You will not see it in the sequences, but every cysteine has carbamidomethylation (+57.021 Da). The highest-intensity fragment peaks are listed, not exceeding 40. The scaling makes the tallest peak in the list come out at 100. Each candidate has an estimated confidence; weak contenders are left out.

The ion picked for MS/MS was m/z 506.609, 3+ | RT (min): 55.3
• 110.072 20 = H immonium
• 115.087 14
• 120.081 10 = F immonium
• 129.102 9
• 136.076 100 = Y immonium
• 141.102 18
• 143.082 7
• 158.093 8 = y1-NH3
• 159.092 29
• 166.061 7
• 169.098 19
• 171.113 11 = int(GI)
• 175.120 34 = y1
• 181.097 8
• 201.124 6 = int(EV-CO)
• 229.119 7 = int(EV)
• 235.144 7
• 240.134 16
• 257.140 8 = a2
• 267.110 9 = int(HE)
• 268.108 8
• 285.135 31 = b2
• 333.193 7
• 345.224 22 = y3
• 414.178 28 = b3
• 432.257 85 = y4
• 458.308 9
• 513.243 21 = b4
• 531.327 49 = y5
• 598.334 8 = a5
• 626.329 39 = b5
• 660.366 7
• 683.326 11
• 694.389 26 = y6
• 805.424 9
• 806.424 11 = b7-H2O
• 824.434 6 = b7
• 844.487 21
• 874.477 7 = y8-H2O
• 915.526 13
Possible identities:
#1 FHEVLPTYVSGIR	99%
Mods: none; Formula: C71H108N18O19; Monoisotopic mass: 1516.8038 Da; Bonds covered: 9 of 12; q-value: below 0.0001; Residues the ladder does not order: F1-H2, P6-T7, G11-I12

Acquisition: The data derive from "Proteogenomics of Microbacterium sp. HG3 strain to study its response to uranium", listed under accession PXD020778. This sample is of Microbacterium sp. origin. Recorded for this sample: strain: HG3. The proteins had been digested by trypsin. Note that the instrument was Q Exactive HF.